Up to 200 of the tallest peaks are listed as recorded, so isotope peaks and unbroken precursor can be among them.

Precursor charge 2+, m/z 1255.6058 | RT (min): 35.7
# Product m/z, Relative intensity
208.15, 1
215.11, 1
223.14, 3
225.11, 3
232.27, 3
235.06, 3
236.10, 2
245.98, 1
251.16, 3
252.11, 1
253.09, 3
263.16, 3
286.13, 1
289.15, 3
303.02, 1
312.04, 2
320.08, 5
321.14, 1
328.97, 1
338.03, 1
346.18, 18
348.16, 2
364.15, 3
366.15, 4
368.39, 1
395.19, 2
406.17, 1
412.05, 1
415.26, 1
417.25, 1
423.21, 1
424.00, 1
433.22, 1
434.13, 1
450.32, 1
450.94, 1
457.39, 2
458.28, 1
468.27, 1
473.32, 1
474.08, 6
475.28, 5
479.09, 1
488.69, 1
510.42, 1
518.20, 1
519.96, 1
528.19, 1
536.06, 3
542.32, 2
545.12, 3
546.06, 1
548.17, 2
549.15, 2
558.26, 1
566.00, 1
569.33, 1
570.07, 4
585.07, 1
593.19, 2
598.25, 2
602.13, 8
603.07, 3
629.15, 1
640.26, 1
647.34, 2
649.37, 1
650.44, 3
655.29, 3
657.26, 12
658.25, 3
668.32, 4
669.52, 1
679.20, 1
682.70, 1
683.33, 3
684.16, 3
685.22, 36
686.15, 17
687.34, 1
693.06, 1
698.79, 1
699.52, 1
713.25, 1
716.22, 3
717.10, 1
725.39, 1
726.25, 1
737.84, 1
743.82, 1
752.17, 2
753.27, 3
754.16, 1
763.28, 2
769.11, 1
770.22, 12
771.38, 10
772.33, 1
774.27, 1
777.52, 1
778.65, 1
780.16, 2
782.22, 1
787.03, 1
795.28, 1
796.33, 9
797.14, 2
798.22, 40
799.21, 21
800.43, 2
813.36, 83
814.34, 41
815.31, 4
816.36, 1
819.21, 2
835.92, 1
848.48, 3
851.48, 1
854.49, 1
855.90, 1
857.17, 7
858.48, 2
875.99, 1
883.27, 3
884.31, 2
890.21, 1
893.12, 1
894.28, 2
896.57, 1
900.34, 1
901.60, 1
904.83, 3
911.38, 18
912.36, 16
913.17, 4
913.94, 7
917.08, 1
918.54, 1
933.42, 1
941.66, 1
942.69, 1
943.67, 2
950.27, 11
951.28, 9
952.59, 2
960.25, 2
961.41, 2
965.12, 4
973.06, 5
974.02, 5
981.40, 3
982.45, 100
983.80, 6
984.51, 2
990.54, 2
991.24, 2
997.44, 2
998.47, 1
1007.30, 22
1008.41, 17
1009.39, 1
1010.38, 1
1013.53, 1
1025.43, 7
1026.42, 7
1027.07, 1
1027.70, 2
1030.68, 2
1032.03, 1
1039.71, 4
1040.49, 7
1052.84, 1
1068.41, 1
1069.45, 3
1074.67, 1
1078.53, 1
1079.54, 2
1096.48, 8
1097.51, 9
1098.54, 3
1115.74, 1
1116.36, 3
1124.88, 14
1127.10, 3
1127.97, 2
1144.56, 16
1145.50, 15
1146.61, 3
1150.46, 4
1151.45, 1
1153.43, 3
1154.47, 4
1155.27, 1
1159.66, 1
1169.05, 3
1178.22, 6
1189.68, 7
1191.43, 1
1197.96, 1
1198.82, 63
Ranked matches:
- DFGIDHIINAGGGVHGHPNGAQGGGR	99%
Modified residues: none | Chemical formula: C106H160N38O34 | Precursor error: +0.5 ppm | Backbone bonds with an ion: 18 of 25 | Protein: 2,3-diketo-5-methylthiopentyl-1-phosphate enolase (mtnW, O31666) | Organism: Bacillus subtilis | Stretches of unproven order: D1-F2, I4-D5, G12-V14, H15-G16, G24-R26
Peak assignments:
235.06  a2
263.16  b2
289.15  y3
320.08  b3
346.18  y4
474.08  y5
545.12  y6
546.06  y6 13C
548.17  b5
602.13  y7
603.07  y7 13C
657.26  a6
685.22  b6
686.15  b6 13C
716.22  y8
717.10  y8 13C
770.22  a7
796.33  y9-NH3
797.14  y9-NH3 13C
798.22  b7
799.21  b7 13C
813.36  y9
814.34  y9 13C
911.38  b8
950.27  y10
982.45  y21++
1007.30  y11 or b9-H2O
1025.43  b9
1096.48  b10
1124.88  y24++
1144.56  y12
1145.50  y12 13C
1153.43  b11

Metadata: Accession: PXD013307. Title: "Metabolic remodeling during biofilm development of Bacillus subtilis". The sample was obtained from Bacillus subtilis subsp. subtilis NCIB 3610 = ATCC 6051 = DSM 10. Experimental condition: strain: NCIB 3610; material: pellicle biofilm cells; time: 28 h. Protein cleavage by trypsin. The spectra were recorded with HCD fragmentation. The fragment scans are low resolution (about ±0.5 m/z).